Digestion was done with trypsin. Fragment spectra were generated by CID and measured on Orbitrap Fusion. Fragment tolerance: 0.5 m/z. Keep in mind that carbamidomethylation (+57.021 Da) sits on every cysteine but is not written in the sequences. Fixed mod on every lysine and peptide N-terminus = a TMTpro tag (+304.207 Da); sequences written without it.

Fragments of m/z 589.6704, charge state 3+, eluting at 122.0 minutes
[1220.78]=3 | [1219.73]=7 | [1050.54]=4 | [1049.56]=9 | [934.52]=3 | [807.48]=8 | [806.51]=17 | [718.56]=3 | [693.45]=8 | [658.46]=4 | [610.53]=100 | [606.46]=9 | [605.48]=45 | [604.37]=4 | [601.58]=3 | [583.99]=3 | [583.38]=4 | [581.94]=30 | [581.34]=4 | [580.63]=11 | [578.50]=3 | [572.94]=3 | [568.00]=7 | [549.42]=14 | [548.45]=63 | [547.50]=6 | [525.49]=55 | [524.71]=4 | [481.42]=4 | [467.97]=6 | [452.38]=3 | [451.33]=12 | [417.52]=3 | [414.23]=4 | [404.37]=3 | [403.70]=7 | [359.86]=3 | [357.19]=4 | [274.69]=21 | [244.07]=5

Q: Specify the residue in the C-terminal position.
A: K (lysine).

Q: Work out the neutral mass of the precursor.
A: Take the m/z, subtract 1.00728, multiply what remains by 3, and you get 1765.989 Da.

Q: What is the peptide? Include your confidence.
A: MDAAIQDLGPK
Estimated confidence: 0.99

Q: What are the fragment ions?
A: 451.33 y(1), 548.45 y(2), 274.69 y(2)²⁺, 605.48 y(3), 718.56 y(4), 359.86 y(4)²⁺, 417.52 y(5)²⁺, 481.42 y(6)²⁺, 693.45 b(4), 806.51 b(5), 403.70 b(5)²⁺, 934.52 b(6), 467.97 b(6)²⁺, 1049.56 b(7), 525.49 b(7)²⁺, 581.94 b(8)²⁺, 1219.73 b(9), 610.53 b(9)²⁺, 604.37 b(3)-H2O, 601.58 b(9)-H2O²⁺, 452.38 y(1) M+1, 549.42 y(2) M+1, 606.46 y(3) M+1, 807.48 b(5) M+1, 1050.54 b(7) M+1, 1220.78 b(9) M+1

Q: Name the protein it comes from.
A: TBC1 domain family member 24 (TBC1D24, Q9ULP9), residues 15 to 25.

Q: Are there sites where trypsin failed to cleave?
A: It has none.

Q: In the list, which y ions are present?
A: y1, y2, y3, y4, y5 and y6.

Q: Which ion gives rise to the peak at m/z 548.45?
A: Identity of m/z 548.45: y(2) - the last 2 residues (PK), charge 1+.